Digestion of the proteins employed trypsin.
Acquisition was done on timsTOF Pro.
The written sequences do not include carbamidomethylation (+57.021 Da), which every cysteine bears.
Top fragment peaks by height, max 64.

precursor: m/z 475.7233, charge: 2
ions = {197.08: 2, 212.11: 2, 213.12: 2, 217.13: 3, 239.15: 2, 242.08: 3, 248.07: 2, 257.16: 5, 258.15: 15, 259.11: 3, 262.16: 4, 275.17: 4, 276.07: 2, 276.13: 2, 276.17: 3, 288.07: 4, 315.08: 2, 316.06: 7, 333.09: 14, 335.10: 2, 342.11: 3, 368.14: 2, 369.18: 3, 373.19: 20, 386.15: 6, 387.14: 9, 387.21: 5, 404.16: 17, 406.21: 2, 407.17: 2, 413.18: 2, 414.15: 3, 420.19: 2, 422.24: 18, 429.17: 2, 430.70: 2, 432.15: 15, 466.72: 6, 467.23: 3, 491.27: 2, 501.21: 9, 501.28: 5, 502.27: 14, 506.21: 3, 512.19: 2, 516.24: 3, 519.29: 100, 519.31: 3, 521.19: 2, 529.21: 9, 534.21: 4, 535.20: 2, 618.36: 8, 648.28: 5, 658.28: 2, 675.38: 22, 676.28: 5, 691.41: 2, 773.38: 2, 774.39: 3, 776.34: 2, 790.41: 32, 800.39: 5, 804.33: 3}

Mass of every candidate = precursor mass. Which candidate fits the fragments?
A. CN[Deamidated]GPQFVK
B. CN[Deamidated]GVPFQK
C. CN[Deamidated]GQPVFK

Result: B, CN[Deamidated]GVPFQK. In terms of matched b and y ions, the counts are 6 for A, 12 for B and 6 for C.

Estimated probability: 99%
Matched peaks: 248.07 = a2, 257.16 = y2-18, 258.15 = y2-17, 275.17 = y2, 276.07 = b2, 276.13 = int FQ, 315.08 = b3-18, 316.06 = b3-17, 333.09 = b3, 369.18 = int N[Deamidated]GVP, 373.19 = int PFQ, 404.16 = a4, 414.15 = b4-18, 422.24 = y3, 432.15 = b4, 466.72 = precursor-18(2+), 501.21 = a5, 501.28 = y4-18, 502.27 = y4-17, 512.19 = b5-17, 519.29 = y4, 529.21 = b5, 618.36 = y5, 648.28 = a6, 675.38 = y6, 676.28 = b6, 773.38 = y7-17, 776.34 = a7, 790.41 = y7, 804.33 = b7